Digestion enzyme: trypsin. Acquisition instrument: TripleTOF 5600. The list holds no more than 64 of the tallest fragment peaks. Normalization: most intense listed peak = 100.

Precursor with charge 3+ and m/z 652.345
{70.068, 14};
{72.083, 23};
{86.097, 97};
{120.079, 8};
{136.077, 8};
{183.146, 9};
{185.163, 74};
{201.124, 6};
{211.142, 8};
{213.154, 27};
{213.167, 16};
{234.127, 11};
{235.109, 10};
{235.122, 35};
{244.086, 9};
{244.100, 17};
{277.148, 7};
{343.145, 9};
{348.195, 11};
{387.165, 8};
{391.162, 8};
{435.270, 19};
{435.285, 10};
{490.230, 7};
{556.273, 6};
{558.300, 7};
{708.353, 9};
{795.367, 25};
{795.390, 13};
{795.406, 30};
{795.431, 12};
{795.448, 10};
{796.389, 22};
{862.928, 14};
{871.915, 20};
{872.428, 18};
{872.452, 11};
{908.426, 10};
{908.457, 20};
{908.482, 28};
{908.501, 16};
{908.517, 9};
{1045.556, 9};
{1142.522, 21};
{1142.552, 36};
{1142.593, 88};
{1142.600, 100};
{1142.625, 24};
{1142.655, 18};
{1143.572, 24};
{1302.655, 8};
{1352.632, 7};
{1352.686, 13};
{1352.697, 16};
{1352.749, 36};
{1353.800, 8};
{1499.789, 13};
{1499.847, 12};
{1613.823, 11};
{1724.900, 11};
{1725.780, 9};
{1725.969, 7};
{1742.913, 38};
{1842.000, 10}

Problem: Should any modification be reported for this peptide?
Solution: Modifications to report: none.

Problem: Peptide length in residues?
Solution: It has 17 residues.

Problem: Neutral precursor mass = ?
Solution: Evaluating 3 × (m/z − 1.00728) gives 1954.013 Da.

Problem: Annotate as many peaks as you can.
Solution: Imm-L/I = 86.097, y(10) = 1142.593, a(2) = 185.163, y(15) = 1742.913, y(12) = 1352.749, int. PH = 235.122, y(7) = 795.406, y(8) = 908.482, b(2) = 213.154, b(10)-H2O = 1142.625, Imm-V = 72.083, y(15)++ = 871.915, y(3) = 435.270, y(15)++ M+1 = 872.428, Imm-P = 70.068, y(15)-H2O++ = 862.928, y(13) = 1499.789, y(14) = 1613.823, y(15)-H2O = 1724.900, y(16) = 1842.000, b(7)-H2O = 795.448, y(6) = 708.353, int. PI-CO = 183.146, y(9) = 1045.556, int. PI = 211.142, int. ENF = 391.162, Imm-F = 120.079, int. VENF = 490.230, int. IS = 201.124

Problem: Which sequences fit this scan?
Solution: IVENFPIPHISTGDIFR
Match confidence: secure
Close rivals: nothing close